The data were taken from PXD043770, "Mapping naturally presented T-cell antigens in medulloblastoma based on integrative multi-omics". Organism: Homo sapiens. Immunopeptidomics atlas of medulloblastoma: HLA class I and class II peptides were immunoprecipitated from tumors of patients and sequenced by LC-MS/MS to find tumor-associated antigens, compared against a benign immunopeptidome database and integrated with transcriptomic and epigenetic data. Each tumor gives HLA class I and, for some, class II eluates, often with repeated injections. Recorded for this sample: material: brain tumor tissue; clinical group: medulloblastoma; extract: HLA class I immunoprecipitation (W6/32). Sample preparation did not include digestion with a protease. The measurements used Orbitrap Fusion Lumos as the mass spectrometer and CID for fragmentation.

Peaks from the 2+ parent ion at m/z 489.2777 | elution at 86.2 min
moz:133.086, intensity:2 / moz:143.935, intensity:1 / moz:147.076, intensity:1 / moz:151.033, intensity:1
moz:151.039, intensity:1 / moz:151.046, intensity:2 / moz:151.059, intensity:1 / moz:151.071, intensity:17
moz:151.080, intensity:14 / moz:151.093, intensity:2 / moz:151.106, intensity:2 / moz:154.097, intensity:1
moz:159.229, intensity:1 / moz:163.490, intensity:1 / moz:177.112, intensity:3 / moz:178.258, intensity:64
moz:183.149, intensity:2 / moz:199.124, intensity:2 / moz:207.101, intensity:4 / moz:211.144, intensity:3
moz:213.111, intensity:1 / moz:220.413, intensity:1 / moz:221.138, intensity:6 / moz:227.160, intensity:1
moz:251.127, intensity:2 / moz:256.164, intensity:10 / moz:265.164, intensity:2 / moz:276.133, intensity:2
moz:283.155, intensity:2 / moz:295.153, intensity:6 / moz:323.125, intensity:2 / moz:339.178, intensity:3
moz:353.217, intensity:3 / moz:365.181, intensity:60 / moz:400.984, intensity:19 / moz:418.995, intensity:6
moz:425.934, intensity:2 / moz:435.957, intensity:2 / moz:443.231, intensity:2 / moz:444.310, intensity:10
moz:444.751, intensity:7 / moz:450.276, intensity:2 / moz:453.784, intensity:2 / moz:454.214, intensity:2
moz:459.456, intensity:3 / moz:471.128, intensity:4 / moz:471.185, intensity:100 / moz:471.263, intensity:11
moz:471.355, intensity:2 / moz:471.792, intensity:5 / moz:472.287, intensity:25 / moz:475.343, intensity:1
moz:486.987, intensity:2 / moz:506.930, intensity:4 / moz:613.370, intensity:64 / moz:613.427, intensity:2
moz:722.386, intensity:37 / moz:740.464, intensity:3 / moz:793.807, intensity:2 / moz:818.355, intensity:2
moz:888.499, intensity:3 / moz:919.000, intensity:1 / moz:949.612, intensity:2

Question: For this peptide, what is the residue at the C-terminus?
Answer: A, that is, alanine.

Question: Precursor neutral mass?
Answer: Evaluating 2 × (m/z − 1.00728) gives 976.541 Da.

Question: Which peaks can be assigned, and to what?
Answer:
365.181  y3 +FQA
722.386  y6 +PFI
256.164  b3 +GVV
353.217  b4 +P
613.370  b6 +FI
888.499  b8 +FQ

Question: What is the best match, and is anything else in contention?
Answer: GVVPFIFQA
Probability correct: 85%
Other candidates: something unlisted (15%)

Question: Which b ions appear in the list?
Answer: b3, b4, b6 and b8.

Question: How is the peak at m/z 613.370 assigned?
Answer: m/z 613.370, ion b6, the first 6 residues (GVVPFI), charge 1+.

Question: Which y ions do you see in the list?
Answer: y3 and y6.

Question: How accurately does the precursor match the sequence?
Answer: The calculated value is m/z 489.2764, and the resulting error is +2.7 ppm.